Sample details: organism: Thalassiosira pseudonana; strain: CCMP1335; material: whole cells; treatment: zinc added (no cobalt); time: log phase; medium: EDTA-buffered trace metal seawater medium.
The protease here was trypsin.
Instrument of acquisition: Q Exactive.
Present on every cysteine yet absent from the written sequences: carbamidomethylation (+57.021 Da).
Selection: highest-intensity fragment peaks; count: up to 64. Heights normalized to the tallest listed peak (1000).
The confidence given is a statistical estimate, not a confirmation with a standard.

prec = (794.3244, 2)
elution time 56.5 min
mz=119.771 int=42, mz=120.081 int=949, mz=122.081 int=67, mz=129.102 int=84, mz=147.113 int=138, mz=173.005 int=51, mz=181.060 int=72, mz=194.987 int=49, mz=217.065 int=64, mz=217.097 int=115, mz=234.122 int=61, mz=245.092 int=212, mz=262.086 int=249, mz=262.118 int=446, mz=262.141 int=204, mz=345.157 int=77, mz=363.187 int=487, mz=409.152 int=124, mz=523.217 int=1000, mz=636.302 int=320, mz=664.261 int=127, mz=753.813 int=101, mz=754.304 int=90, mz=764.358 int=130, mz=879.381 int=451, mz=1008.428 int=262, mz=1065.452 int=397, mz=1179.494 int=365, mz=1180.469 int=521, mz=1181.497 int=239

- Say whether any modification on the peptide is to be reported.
  Yes. To be listed: oxidation on M3.

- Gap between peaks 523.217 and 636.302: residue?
  Taking the difference yields 113.085, in agreement with leucine or isoleucine (L/I), residue mass 113.084.

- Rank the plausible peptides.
    FNM(ox)NGEDQICTDK [99%]

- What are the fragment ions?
  147.113 y1 +K | 262.141 y2 +D | 363.187 y3 +T | 523.217 y4 +C | 636.302 y5 +I | 764.358 y6 +Q | 879.381 y7 +D | 1008.428 y8 +E | 1179.494 y10 +NG | 262.118 b2 +FN | 409.152 b3 +M(ox) | 129.102 y1-H2O | 245.092 b2-NH3 | 345.157 b3-CH4SO | 234.122 a2 | 262.086 int(NM(ox)) | 120.081 Imm-F